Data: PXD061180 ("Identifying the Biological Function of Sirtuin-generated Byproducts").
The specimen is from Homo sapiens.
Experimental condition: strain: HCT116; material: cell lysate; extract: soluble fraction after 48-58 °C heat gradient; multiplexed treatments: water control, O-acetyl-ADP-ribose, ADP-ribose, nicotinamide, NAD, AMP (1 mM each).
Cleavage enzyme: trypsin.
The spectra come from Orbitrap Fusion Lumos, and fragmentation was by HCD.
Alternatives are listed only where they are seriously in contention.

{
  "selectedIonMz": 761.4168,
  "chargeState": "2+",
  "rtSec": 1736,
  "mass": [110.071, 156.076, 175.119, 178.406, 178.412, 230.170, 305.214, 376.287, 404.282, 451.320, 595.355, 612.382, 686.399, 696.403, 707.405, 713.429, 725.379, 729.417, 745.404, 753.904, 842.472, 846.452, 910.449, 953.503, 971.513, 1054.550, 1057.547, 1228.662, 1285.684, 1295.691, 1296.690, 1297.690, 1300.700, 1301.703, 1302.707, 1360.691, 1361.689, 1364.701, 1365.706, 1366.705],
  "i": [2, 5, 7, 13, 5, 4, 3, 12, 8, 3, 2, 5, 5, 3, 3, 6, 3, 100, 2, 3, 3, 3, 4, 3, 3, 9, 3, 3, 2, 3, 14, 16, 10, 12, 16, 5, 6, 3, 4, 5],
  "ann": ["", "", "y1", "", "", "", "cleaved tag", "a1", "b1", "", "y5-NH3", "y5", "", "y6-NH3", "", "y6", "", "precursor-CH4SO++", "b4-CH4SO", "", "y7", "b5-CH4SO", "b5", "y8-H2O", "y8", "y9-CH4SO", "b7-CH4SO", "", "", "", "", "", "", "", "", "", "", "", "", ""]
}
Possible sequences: {"[TMTpro]-VM[Oxidation]EETPNILR": "99%"}
Chemical formula: C59[13C]7H113N15[15N]2O21S | Theoretical neutral mass: 1520.8193 Da | Precursor neutral mass: 1520.819 Da | Residues the ladder does not order: P6-L9